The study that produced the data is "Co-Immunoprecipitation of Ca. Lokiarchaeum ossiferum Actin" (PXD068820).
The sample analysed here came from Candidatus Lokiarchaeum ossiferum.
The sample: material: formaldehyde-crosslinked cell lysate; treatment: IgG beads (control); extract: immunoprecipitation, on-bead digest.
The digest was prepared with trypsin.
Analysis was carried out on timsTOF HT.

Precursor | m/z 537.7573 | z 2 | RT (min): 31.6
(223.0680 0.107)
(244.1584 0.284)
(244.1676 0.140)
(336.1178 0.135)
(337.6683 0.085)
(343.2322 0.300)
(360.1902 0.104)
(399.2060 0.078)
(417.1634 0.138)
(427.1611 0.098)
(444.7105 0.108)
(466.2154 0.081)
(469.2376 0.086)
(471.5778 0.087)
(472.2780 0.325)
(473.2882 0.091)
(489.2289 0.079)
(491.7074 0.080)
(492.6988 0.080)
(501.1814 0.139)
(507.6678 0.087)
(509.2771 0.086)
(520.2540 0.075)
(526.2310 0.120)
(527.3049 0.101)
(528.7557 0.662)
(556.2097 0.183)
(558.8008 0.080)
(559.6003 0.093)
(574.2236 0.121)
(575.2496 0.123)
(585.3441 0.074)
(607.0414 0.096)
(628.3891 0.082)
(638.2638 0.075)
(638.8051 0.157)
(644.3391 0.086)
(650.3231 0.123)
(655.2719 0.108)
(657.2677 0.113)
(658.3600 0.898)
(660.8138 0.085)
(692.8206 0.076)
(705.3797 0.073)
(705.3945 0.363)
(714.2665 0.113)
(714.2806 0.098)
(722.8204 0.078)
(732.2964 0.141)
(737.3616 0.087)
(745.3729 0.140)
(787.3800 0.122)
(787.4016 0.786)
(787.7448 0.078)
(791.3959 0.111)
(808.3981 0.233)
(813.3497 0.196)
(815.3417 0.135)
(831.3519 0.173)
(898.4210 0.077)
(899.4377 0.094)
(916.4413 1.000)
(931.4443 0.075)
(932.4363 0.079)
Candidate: GTEEWEVPK
How sure: very high, 99%
Runners-up: none in contention
Theoretical neutral mass: 1073.5029 Da; Error: -2.7 ppm; Matched intensity: 47%; Cleavages seen: 6 of 8; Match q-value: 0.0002; From protein: VCBS repeat-containing protein (NEF87_004126, A0ABY6HWT4); Location: 1396-1404; Taxon: Candidatus Lokiarchaeum; Measured neutral mass: 1073.500 Da; Order not shown by the fragments: G1-T2, P8-K9
Peak assignments:
(223.0680 0.107) unknown
(244.1584 0.284) unknown
(244.1676 0.140) y2
(336.1178 0.135) unknown
(337.6683 0.085) unknown
(343.2322 0.300) y3
(360.1902 0.104) unknown
(399.2060 0.078) unknown
(417.1634 0.138) b4
(427.1611 0.098) unknown
(444.7105 0.108) unknown
(466.2154 0.081) unknown
(469.2376 0.086) unknown
(471.5778 0.087) unknown
(472.2780 0.325) y4
(473.2882 0.091) unknown
(489.2289 0.079) unknown
(491.7074 0.080) unknown
(492.6988 0.080) unknown
(501.1814 0.139) unknown
(507.6678 0.087) unknown
(509.2771 0.086) unknown
(520.2540 0.075) unknown
(526.2310 0.120) unknown
(527.3049 0.101) unknown
(528.7557 0.662) precursor-H2O++
(556.2097 0.183) unknown
(558.8008 0.080) unknown
(559.6003 0.093) unknown
(574.2236 0.121) unknown
(575.2496 0.123) unknown
(585.3441 0.074) unknown
(607.0414 0.096) unknown
(628.3891 0.082) unknown
(638.2638 0.075) unknown
(638.8051 0.157) unknown
(644.3391 0.086) unknown
(650.3231 0.123) unknown
(655.2719 0.108) unknown
(657.2677 0.113) unknown
(658.3600 0.898) y5
(660.8138 0.085) unknown
(692.8206 0.076) unknown
(705.3797 0.073) unknown
(705.3945 0.363) unknown
(714.2665 0.113) b6-H2O
(714.2806 0.098) unknown
(722.8204 0.078) unknown
(732.2964 0.141) b6
(737.3616 0.087) unknown
(745.3729 0.140) unknown
(787.3800 0.122) unknown
(787.4016 0.786) y6
(787.7448 0.078) unknown
(791.3959 0.111) unknown
(808.3981 0.233) unknown
(813.3497 0.196) b7-H2O
(815.3417 0.135) unknown
(831.3519 0.173) b7
(898.4210 0.077) y7-H2O
(899.4377 0.094) unknown
(916.4413 1.000) y7
(931.4443 0.075) unknown
(932.4363 0.079) unknown